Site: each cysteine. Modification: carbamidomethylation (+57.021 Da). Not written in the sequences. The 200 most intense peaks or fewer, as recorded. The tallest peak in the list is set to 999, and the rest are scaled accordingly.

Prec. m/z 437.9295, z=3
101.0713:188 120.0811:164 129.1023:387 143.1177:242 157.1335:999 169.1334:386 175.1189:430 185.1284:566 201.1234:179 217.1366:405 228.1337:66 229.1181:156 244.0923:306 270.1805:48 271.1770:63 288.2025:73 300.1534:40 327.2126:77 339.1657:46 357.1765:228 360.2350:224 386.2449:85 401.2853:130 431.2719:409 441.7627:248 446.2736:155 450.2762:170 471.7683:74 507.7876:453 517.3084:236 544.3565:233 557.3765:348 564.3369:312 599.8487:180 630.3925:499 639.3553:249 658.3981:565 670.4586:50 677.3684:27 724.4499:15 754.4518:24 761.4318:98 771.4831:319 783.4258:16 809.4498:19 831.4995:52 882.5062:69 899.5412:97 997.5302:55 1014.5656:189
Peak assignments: 101.0713 (immonium Q), 157.1335 (a2), 175.1189 (y1), 185.1284 (b2), 201.1234 (int. ID-CO), 228.1337 (int. LN), 229.1181 (int. ID), 244.0923 (int. DQ), 300.1534 (int. AID), 357.1765 (int. IDQ), 360.2350 (y3), 386.2449 (y7^2), 431.2719 (y4), 441.7627 (y8-NH3^2), 450.2762 (y8^2), 507.7876 (y9^2), 544.3565 (y5), 599.8487 (y11^2), 658.3981 (y6), 754.4518 (y7-NH3), 771.4831 (y7), 899.5412 (y8), 1014.5656 (y9)
Match: LAIDQLNLAGKR
Probability: 0.99
Chemical formula: C57H102N18O17
Calculated monoisotopic mass: 1310.7670 Da
Mass error: -0.3 ppm
Bonds covered: 10 of 11
Protein: Probable phosphoglycerate kinase (pgk-1, P91427)
Organism: Caenorhabditis elegans
Another precursor seems to contribute: GLRPSQIGVILR, charge 3, m/z 436.94; its peaks: 288.2025 (y2), 327.2126 (b3), 401.2853 (y3), 557.3765 (y5), 639.3553 (b6), 670.4586 (y6)

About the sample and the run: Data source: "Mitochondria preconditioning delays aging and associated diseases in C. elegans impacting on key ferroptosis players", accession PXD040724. The origin of the sample is Caenorhabditis elegans. Sample conditions: material: whole worms; extract: tryptic digest of worm lysate. The protease used was trypsin. Mass spectrometer used: Q Exactive.